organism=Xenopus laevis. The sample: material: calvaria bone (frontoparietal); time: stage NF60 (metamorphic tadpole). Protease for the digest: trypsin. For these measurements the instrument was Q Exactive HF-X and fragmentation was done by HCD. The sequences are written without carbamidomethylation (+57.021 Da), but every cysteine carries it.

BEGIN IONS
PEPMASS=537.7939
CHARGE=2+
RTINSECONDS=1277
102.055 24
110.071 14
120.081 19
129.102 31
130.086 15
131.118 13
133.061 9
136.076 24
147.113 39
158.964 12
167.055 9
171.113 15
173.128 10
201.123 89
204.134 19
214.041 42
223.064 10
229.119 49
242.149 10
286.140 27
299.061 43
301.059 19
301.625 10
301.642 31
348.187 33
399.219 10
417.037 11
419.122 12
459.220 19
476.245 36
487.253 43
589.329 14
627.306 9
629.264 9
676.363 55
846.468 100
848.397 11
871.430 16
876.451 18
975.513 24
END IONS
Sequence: VEGLSIQGSGK
Conf.: 99%
PTMs: none; Elemental formula: C45H79N13O17; Matched intensity: 61%; Bonds covered: 9 of 10; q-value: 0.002; Neutral mass: 1073.573 Da; Residues whose order the peaks leave open: G8-S9
Peak assignments:
| m/z | ion |
|---|---|
| 846.468 | y_9 |
| 201.123 | a_2 |
| 676.363 | y_7 |
| 229.119 | b_2 |
| 147.113 | y_1 |
| 476.245 | y_5 |
| 348.187 | y_4 |
| 129.102 | y_1-H2O |
| 286.140 | b_3 |
| 975.513 | y_10 |
| 102.055 | Imm-E |
| 459.220 | y_5-NH3 |
| 204.134 | y_2 |
| 130.086 | y_1-NH3 |
| 171.113 | int GL |
| 589.329 | y_6 |
| 242.149 | int IQ |
| 399.219 | b_4 |